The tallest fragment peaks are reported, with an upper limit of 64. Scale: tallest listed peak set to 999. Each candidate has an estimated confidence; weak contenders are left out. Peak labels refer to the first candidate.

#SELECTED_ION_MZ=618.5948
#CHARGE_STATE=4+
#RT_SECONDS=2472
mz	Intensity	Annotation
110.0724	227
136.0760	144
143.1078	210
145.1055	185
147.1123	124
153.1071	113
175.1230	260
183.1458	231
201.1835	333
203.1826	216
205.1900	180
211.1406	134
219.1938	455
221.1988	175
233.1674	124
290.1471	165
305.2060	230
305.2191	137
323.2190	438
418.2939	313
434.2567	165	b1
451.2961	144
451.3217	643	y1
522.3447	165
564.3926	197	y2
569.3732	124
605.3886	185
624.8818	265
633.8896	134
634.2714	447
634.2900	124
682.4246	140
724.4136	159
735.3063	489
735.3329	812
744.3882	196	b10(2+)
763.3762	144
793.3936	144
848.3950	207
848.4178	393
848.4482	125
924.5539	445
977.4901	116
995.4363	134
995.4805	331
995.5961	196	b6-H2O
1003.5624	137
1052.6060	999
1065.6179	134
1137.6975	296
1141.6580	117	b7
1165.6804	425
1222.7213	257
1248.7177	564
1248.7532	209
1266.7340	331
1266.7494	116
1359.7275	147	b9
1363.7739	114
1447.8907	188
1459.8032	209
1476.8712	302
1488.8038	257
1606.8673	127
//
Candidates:
* [+304.2054]-EVNLRPQMSQFLC[+57.0215]LK[+304.2054]: 0.90
Mods: an iTRAQ 8-plex tag on the N-terminus, carbamidomethylation on C13 and an iTRAQ 8-plex tag on K15
Calculated monoisotopic mass: 2470.3650 Da
Precursor mass error: -6.0 ppm
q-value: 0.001
Protein's organism: Felis catus
Precursor neutral mass: 2470.350 Da
Residues the ladder does not order: V2-Q7, M8-S9, F11-C13

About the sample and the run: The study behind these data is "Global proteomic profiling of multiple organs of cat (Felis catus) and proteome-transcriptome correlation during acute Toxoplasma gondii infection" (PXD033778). The sample comes from Felis catus. Sample conditions: time: 7 days post-infection. Digestion was done with trypsin. Instrument = TripleTOF 5600.